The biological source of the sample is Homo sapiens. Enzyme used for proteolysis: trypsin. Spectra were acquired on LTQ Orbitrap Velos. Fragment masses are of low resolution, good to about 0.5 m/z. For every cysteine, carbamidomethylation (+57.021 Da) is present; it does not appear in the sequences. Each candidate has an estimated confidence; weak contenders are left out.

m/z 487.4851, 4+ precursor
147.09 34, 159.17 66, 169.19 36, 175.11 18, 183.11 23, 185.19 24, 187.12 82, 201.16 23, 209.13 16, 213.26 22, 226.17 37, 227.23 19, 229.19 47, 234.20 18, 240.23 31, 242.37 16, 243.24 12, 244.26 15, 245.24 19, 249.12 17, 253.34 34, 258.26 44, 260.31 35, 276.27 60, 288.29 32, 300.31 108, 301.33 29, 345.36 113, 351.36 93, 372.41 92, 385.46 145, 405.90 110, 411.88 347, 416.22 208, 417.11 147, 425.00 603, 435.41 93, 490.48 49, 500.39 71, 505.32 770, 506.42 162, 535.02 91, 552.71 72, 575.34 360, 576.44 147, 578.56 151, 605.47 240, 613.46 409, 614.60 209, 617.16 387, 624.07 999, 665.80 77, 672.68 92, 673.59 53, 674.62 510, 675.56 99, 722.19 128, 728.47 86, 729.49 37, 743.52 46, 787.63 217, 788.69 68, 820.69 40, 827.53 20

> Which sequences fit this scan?
  LSHSGEKPYSCPVCGLR, probability 95%

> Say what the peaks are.
183.11 [b2-18] | 201.16 [b2] | 213.26 [b4^2+] | 253.34 [y4^2+] | 288.29 [y2] | 345.36 [y3] | 351.36 [y6^2+] | 500.39 [b9^2+] | 505.32 [y4] | 506.42 [y4 isotope] | 535.02 [b10-18^2+ or b14^3+] | 624.07 [b11^2+] | 672.68 [b12^2+] | 722.19 [b13^2+]